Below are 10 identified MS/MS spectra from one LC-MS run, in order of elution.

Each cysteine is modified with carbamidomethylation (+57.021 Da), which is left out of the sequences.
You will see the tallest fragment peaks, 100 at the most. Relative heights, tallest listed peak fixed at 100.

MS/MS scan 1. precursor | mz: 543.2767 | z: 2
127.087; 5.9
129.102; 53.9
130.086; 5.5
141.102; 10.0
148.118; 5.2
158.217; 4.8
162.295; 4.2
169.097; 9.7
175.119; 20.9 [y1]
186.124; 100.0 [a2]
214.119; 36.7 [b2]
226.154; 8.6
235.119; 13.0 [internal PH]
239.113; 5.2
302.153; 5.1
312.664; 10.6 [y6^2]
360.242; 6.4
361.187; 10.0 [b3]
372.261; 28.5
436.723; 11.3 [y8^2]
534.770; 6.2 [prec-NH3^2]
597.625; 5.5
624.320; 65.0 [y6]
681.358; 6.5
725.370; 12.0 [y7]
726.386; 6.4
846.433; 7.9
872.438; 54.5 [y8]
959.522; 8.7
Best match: NVFTPHSAGR
Match confidence: fairly confident, 90%
Mods: none
Calculated monoisotopic mass: 1084.5414 Da
Precursor mass error: -2.3 ppm
Species: Dictyostelium discoideum
Neutral mass: 1084.539 Da

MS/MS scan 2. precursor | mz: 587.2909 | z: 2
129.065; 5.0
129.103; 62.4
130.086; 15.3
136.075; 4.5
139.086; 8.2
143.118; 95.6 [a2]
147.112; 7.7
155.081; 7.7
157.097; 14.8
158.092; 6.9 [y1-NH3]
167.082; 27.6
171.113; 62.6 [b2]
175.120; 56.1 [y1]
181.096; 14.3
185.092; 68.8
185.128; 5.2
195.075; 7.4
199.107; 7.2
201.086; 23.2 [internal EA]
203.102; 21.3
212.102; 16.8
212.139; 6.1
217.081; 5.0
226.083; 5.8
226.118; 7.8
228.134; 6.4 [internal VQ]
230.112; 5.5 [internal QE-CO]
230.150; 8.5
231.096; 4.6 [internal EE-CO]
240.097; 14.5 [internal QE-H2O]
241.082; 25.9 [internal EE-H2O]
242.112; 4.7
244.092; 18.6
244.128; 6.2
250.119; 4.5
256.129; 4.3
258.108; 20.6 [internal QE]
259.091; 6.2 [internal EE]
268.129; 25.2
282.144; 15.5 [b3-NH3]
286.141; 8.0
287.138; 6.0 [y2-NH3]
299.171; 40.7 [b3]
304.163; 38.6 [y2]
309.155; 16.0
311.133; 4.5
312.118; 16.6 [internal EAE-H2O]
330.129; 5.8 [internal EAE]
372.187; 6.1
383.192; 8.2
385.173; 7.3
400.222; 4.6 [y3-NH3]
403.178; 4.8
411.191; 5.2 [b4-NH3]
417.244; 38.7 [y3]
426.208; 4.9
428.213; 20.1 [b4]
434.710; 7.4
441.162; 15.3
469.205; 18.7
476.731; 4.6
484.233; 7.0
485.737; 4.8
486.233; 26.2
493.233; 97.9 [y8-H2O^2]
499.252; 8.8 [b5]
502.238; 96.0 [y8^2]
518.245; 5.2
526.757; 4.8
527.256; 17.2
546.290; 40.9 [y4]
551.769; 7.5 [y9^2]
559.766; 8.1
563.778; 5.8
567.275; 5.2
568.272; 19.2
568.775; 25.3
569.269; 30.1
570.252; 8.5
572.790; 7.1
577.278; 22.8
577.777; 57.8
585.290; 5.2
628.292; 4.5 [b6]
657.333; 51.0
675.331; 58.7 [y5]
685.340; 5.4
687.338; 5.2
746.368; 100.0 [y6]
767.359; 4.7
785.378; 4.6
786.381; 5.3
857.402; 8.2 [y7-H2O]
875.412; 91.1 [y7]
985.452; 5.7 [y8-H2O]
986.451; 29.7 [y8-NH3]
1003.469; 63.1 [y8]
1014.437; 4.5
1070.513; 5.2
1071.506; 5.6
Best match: AVQEAEEIER
Match confidence: confident, 99%
Mods: none
Calculated monoisotopic mass: 1172.5673 Da
Precursor mass error: -0.1 ppm
Species: Dictyostelium discoideum
Neutral mass: 1172.567 Da

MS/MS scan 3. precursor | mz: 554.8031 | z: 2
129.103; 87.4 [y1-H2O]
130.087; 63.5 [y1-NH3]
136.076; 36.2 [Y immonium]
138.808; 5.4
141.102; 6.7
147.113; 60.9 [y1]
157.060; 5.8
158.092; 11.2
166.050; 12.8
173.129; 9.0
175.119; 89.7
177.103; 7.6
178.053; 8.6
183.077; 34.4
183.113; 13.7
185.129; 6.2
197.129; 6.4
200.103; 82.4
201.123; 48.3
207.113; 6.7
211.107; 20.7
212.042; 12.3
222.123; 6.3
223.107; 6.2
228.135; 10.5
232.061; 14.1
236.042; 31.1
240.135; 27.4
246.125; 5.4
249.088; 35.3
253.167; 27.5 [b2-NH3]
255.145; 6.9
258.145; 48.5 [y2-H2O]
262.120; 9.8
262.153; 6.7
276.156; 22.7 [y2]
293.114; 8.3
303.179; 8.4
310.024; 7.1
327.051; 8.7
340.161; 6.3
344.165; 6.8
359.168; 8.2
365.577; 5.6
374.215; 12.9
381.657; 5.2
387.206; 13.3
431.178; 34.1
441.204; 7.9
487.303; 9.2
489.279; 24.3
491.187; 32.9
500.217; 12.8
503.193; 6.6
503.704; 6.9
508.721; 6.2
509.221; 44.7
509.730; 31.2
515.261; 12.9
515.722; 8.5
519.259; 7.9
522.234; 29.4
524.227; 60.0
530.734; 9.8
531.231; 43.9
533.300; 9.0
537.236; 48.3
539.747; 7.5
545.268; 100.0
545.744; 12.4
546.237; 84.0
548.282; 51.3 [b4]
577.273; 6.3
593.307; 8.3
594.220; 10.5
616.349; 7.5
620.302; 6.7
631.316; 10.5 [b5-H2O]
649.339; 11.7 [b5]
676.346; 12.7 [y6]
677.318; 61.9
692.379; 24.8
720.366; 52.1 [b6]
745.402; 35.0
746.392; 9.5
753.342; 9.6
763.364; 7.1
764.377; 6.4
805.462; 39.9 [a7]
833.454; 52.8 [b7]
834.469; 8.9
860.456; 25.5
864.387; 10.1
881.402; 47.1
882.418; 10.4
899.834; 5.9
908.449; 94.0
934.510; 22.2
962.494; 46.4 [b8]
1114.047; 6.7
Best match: IRYDTALEK
Match confidence: confident, 99%
Mods: none
Calculated monoisotopic mass: 1107.5924 Da
Precursor mass error: -0.7 ppm
Species: Dictyostelium discoideum
Neutral mass: 1107.592 Da

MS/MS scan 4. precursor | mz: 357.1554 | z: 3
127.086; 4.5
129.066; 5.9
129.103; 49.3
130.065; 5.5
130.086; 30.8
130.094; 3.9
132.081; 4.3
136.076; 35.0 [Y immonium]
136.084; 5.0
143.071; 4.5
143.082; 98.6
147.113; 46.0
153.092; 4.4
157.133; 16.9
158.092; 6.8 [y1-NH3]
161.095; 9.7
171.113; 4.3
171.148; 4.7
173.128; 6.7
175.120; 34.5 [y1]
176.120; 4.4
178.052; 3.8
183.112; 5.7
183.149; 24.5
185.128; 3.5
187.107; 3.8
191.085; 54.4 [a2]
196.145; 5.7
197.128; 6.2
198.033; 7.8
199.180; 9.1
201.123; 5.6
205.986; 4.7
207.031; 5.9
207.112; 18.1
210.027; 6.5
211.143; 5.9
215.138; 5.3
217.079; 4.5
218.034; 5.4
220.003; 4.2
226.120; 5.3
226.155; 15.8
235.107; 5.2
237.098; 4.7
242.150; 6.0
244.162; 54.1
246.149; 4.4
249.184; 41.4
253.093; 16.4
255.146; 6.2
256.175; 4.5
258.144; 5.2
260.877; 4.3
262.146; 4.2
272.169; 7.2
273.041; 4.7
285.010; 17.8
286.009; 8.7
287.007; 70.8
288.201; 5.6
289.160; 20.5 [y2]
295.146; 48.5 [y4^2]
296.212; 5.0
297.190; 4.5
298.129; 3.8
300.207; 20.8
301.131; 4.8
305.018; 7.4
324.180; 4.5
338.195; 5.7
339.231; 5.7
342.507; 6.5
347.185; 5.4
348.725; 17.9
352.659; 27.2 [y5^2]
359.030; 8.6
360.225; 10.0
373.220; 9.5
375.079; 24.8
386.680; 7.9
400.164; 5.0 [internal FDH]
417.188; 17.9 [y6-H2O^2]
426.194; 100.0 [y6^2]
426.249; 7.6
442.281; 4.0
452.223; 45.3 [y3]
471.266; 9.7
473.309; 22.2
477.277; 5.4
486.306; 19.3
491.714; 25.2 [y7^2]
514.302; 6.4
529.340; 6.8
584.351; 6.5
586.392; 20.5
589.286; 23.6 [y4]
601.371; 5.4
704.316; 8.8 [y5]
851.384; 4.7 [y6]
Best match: SMFDHYNR
Match confidence: confident, 99%
Mods: none
Calculated monoisotopic mass: 1068.4447 Da
Precursor mass error: -0.3 ppm
Species: Dictyostelium discoideum
Neutral mass: 1068.444 Da

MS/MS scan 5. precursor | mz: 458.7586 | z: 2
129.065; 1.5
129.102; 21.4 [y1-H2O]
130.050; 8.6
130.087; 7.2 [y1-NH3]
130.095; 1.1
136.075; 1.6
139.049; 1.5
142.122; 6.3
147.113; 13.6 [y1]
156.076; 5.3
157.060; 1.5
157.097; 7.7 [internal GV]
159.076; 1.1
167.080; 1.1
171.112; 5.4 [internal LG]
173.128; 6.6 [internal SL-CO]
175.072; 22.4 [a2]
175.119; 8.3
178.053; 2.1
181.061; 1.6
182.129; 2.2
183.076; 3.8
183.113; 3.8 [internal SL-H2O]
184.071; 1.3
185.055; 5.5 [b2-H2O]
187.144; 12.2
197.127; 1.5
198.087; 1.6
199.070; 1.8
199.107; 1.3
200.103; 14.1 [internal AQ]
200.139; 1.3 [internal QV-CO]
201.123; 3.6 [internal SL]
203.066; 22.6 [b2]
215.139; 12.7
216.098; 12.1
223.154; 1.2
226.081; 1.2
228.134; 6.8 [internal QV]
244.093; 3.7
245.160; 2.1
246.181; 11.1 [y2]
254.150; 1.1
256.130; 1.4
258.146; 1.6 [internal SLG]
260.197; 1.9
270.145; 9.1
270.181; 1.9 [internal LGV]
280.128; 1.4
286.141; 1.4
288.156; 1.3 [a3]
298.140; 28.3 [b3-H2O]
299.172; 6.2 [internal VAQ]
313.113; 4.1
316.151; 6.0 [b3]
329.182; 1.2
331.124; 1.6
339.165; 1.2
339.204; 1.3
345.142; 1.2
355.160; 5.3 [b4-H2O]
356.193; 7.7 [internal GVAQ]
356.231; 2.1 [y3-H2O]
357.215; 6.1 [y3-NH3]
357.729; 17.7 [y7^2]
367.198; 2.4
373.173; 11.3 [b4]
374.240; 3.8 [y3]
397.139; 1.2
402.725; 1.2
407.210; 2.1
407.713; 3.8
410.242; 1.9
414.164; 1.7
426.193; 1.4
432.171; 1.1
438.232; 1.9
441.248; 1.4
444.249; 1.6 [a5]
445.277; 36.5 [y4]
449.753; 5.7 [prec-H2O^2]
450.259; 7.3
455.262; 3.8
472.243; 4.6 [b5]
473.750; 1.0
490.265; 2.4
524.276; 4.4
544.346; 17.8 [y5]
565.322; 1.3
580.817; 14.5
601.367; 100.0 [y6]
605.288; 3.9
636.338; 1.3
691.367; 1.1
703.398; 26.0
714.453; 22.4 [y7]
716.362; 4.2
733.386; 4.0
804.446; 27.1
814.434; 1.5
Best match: DSLGVAQVK
Match confidence: confident, 99%
Mods: none
Calculated monoisotopic mass: 915.5025 Da
Precursor mass error: +0.1 ppm
Species: Dictyostelium discoideum
Neutral mass: 915.503 Da

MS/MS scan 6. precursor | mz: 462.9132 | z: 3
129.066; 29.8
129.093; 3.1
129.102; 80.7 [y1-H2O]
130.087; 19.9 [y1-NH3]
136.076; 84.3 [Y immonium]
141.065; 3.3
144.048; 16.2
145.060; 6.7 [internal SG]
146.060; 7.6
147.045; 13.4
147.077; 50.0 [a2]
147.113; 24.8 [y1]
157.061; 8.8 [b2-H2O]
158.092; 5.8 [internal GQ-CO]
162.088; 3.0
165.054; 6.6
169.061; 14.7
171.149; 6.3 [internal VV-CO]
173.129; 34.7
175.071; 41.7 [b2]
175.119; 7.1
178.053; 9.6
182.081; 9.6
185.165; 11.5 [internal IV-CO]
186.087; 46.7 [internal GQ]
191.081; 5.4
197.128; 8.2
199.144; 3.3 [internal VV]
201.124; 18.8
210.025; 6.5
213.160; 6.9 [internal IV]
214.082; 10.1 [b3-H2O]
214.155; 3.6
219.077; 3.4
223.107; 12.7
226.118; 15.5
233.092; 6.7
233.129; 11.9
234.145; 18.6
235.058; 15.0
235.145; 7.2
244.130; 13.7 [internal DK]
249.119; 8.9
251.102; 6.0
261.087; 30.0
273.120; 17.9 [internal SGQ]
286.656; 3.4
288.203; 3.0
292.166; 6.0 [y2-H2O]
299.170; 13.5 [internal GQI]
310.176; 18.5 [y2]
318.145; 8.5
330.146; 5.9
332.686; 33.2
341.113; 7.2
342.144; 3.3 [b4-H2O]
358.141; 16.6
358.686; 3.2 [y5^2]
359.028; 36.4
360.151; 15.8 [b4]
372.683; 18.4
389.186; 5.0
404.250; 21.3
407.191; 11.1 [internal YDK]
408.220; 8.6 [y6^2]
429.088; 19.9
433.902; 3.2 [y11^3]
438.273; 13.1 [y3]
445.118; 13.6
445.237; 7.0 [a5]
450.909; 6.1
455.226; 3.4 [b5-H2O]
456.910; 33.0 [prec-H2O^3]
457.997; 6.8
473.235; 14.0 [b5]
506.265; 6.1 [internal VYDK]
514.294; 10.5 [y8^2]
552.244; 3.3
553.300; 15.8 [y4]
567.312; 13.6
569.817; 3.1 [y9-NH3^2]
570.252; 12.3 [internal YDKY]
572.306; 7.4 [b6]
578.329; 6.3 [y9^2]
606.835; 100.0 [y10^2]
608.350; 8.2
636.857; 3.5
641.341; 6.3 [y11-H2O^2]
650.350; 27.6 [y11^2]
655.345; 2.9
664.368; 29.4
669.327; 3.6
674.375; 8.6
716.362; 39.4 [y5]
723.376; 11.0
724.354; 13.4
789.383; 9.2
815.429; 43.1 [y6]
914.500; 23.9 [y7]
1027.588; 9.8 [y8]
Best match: SSGQIVVYDKYK
Match confidence: confident, 99%
Mods: none
Calculated monoisotopic mass: 1385.7191 Da
Precursor mass error: -0.9 ppm
Species: Dictyostelium discoideum
Neutral mass: 1385.718 Da

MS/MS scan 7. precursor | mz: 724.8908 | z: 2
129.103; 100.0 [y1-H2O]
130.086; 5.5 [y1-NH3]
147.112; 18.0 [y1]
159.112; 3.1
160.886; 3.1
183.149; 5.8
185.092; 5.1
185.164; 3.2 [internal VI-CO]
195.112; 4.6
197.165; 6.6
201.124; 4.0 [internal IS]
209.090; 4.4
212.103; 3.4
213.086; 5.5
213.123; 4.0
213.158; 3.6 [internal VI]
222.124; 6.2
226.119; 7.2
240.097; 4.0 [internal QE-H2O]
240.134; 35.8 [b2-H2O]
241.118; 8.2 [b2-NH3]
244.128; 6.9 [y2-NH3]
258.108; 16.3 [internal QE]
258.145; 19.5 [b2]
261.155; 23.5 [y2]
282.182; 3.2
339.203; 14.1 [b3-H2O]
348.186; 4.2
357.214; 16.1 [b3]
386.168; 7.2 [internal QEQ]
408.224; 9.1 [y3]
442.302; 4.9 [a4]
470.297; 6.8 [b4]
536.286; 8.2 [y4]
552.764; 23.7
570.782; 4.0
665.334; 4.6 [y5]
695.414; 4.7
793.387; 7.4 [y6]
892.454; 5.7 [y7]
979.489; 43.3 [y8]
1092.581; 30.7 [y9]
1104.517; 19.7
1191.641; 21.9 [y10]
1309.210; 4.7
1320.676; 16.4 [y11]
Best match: KEVISVQEQFNK
Match confidence: confident, 99%
Mods: none
Calculated monoisotopic mass: 1447.7671 Da
Precursor mass error: -0.0 ppm
Species: Dictyostelium discoideum
Neutral mass: 1447.767 Da

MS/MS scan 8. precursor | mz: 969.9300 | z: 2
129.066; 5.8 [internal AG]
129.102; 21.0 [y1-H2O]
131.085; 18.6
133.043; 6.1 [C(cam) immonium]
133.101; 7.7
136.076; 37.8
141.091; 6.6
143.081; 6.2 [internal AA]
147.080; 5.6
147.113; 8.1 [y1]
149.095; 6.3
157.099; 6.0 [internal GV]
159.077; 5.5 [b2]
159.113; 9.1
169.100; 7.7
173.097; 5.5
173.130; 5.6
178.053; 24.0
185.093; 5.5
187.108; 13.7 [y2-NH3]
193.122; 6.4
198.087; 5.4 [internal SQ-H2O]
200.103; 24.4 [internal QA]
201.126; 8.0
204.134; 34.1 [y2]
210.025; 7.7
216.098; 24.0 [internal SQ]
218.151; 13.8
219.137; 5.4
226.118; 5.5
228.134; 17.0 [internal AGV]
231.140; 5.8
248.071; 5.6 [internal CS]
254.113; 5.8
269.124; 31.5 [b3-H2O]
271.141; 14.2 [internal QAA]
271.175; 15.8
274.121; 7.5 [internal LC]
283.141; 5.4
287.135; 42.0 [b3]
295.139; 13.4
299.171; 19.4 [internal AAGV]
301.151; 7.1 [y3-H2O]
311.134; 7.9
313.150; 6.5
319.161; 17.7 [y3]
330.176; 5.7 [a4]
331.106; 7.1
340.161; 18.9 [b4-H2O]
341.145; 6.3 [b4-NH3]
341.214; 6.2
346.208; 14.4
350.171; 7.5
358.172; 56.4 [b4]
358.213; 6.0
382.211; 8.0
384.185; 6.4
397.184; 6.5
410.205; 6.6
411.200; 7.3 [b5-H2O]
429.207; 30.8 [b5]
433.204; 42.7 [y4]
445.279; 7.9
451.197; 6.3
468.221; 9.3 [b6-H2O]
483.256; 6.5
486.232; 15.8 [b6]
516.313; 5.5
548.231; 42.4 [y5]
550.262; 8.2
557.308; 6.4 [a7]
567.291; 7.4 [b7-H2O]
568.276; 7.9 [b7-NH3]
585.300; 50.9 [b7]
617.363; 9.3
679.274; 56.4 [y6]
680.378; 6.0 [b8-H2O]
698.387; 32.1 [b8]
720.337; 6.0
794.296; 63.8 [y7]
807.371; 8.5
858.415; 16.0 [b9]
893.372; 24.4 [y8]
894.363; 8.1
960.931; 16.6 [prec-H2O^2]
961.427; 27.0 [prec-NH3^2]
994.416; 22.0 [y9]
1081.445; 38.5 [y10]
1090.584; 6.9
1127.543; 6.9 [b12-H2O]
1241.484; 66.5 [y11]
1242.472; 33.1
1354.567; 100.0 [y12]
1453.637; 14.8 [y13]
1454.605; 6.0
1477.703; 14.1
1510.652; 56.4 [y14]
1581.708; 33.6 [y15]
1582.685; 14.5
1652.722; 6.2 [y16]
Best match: ASQAAGVLCSTVDMDNDGK
Match confidence: confident, 99%
Mods: only the fixed ones
Calculated monoisotopic mass: 1937.8459 Da
Precursor mass error: -0.2 ppm
Species: Dictyostelium discoideum
Neutral mass: 1937.845 Da

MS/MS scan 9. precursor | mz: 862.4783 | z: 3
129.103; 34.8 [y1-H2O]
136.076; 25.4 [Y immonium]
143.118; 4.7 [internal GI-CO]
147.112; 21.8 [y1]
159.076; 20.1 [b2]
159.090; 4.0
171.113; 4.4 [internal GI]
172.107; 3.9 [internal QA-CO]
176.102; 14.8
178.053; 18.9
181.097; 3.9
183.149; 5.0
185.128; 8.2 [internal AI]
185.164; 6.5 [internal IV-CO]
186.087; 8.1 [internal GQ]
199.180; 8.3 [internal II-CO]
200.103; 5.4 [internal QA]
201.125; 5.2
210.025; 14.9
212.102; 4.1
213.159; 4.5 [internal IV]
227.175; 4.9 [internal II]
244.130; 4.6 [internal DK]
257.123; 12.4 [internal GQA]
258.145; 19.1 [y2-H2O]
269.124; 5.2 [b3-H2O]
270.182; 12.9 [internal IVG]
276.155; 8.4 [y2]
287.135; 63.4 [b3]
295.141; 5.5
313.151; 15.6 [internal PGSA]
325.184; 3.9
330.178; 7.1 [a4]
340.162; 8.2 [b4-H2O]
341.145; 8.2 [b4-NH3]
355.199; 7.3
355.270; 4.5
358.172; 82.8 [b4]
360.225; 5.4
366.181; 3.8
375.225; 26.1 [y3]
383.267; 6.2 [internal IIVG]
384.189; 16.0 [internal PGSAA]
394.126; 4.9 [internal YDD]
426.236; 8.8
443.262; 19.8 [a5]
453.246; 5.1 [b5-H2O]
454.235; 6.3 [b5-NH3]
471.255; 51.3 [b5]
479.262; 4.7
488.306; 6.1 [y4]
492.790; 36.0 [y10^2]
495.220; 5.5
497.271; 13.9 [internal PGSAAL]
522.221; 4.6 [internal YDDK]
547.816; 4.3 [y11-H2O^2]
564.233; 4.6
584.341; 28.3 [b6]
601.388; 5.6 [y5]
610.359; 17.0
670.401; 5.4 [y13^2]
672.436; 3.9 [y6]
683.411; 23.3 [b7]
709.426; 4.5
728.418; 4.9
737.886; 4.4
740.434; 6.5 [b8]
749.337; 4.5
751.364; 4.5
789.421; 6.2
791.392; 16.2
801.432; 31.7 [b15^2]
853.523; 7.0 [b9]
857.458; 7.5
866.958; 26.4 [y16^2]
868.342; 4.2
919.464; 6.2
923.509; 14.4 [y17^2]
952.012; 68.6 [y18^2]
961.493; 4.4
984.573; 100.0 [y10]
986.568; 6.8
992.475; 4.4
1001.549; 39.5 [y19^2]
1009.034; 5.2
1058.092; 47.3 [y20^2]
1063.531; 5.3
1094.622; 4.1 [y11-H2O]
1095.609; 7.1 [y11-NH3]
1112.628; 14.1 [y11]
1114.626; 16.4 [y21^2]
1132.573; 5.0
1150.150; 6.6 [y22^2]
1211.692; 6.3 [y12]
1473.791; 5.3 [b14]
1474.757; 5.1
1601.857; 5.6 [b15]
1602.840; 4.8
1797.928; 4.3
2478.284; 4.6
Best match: TGQAIIVGIYDDKVQPGSAALIVEK
Match confidence: confident, 99%
Mods: none
Calculated monoisotopic mass: 2584.4112 Da
Precursor mass error: +0.7 ppm
Species: Dictyostelium discoideum
Neutral mass: 2584.413 Da

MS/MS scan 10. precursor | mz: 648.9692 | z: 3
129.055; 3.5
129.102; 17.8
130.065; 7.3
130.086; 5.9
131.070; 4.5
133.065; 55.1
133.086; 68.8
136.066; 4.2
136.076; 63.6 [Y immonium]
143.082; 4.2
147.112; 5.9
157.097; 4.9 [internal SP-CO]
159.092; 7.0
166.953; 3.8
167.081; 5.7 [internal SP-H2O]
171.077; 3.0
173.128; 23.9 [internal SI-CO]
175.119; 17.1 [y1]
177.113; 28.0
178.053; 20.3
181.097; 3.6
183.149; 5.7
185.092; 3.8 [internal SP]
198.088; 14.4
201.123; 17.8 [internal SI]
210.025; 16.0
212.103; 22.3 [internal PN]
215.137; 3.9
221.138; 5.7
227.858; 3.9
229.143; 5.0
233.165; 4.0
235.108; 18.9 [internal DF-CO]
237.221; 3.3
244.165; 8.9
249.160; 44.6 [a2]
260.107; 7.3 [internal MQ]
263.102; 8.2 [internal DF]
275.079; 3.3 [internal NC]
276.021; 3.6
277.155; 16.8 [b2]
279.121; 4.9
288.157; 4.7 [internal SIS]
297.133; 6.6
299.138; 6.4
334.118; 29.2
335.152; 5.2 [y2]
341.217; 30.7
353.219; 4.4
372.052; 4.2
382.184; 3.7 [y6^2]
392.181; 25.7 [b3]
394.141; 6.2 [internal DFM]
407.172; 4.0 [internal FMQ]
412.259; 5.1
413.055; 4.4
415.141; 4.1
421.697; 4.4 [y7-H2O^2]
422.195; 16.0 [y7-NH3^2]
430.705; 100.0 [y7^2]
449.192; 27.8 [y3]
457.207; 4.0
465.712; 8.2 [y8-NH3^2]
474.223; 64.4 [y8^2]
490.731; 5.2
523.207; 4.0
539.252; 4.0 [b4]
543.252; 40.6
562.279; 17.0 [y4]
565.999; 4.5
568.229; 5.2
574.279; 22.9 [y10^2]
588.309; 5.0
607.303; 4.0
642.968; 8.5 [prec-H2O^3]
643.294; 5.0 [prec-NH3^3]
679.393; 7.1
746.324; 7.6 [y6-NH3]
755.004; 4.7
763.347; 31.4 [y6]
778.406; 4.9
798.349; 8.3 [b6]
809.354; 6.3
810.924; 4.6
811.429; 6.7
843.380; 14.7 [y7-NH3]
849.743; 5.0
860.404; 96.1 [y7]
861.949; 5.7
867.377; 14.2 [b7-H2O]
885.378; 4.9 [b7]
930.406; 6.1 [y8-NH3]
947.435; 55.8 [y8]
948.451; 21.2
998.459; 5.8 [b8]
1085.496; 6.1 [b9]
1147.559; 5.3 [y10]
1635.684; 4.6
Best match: LYDFMQSISPNSLNCR
Match confidence: confident, 99%
Mods: only the fixed ones
Calculated monoisotopic mass: 1943.8870 Da
Precursor mass error: -0.6 ppm
Species: Dictyostelium discoideum
Neutral mass: 1943.886 Da

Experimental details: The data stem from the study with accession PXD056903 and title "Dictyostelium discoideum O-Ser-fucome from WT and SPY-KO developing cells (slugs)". Sample organism: Dictyostelium discoideum. O-fucosylated proteins of Dictyostelium discoideum slugs were captured by immunoprecipitation with anti-O-Ser-fucose antibodies. Wild-type AX3 was compared with a spy knockout lacking the O-fucosyltransferase, using three biological replicates with three technical replicates each. Anti-FOS antibody bead immunoprecipitation from CHAPS lysate, elution with methylfucoside in urea, reduction, alkylation, LysC/trypsin digestion, C18 cleanup; nanoLC 75 min gradient, Q Exactive Plus, stepped HCD, top 20. Experimental condition: strain: AX3; genotype: wild type; treatment: immunoprecipitation with anti-O-Ser-fucose antibody; extract: anti-FOS immunoprecipitate. Cleaved with trypsin. How were the spectra acquired? On Q Exactive Plus, using HCD.